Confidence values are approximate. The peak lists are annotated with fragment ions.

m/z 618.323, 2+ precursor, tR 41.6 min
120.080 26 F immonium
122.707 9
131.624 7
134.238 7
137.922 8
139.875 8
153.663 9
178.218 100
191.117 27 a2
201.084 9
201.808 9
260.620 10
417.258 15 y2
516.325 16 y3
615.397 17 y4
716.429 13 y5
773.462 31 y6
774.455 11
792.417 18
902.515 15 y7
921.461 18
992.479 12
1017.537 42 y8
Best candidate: FADEGTVVK[GG]R, probability 99%
PTMs: a diglycine remnant of ubiquitin on K9
Monoisotopic mass: 1234.6306 Da
Intensity explained: 46%
Source protein: Putative E3 ubiquitin-protein ligase UBR7 (UBR7, Q8N806)
Taxon: Homo sapiens
Measured neutral mass: 1234.631 Da
Order not shown by the fragments: F1-A2, K9-R10

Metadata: This one is from Homo sapiens. Experimental condition: strain: HEK293T; material: cells; genotype: mysterin RING finger mutant (H4014N) overexpression; extract: K-ε-GG ubiquitin remnant peptide enrichment. Proteolysis was carried out with trypsin. Spectra were acquired by HCD fragmentation; the instrument was Orbitrap Fusion Lumos.